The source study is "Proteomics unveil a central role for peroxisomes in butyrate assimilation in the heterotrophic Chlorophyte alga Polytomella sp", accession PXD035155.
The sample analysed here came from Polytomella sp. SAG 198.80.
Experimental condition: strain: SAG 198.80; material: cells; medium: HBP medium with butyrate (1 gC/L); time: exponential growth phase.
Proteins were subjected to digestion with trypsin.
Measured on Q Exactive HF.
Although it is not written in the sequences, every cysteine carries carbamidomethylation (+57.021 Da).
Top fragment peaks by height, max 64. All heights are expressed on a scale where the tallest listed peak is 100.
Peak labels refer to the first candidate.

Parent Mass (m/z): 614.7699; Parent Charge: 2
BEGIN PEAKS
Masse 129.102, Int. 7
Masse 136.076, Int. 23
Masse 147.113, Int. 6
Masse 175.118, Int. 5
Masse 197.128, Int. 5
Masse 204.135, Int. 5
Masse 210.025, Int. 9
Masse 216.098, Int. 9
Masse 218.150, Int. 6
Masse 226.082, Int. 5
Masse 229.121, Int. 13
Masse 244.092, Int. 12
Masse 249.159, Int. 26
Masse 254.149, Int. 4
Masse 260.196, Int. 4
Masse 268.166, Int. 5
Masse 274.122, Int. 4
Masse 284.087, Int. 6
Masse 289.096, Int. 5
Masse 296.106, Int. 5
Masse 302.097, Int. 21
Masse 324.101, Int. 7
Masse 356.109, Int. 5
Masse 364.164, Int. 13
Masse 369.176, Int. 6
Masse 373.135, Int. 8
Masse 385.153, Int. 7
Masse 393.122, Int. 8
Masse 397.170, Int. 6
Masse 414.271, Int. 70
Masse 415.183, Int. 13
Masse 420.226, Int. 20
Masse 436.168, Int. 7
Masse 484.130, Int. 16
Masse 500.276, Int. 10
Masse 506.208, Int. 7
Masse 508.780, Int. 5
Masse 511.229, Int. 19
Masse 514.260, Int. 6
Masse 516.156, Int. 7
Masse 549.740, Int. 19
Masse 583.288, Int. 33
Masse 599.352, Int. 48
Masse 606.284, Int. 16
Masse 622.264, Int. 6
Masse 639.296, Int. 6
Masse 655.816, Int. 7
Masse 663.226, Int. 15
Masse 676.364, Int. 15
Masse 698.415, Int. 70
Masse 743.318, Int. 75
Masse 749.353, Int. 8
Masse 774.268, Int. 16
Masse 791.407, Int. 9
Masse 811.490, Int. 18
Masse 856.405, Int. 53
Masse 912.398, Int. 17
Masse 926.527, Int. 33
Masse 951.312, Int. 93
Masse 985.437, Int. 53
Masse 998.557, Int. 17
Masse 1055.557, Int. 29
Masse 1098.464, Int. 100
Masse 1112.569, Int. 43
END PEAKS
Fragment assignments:
129.102: y1-18
136.076: imm(Y)
147.113: y1
216.098: a2
226.082: b2-18
244.092: b2
260.196: y2
356.109: b3-17
373.135: b3
420.226: y3
484.130: int. CYC
583.288: y4
743.318: y5
856.405: y6
985.437: y7
Best candidate: NEEICYCLK
Certainty: confident, 99%
Modifications: only the fixed ones | Molecular formula: C51H81N13O18S2 | Calculated monoisotopic mass: 1227.5264 Da | Precursor mass error: -0.9 ppm | Matched intensity: 27% | Backbone bonds with an ion: 7 of 8 | Protein match: Alpha-glucan water dikinase phosphohistidine-like domain-containing protein (PPAR00522_LOCUS11336, A0A7S0UXT4)